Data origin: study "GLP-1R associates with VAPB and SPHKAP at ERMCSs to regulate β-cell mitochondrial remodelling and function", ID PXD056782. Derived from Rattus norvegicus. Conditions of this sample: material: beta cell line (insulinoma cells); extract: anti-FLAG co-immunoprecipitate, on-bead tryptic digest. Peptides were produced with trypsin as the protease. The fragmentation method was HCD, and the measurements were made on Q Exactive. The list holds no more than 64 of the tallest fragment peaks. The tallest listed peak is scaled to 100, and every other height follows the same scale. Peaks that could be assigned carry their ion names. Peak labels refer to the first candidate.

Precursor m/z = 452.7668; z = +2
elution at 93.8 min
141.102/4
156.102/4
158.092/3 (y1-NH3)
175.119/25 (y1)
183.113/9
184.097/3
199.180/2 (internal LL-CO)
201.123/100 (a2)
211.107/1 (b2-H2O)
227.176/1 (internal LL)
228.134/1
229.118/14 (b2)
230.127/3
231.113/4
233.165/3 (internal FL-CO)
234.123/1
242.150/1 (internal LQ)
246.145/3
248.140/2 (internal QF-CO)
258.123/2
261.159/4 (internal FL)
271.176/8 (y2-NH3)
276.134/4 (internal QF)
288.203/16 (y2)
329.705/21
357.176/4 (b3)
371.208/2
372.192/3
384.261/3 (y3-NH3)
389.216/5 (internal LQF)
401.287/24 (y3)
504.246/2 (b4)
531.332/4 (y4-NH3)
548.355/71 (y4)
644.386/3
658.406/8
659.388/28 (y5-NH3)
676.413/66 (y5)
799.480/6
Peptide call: DLQFLLR
Chance of being right: 99%
Modified residues: none
Elemental formula: C42H69N11O11
Explained intensity: 84%
Backbone bonds with an ion: 5 of 6
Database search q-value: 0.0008
Protein: Alpha-1,6-mannosylglycoprotein 6-beta-N-acetylglucosaminyltransferase A (Mgat5, Q08834)
Location: 500-506
Species: Rattus norvegicus
Precursor neutral mass: 903.519 Da
Order taken from the database: D1-L2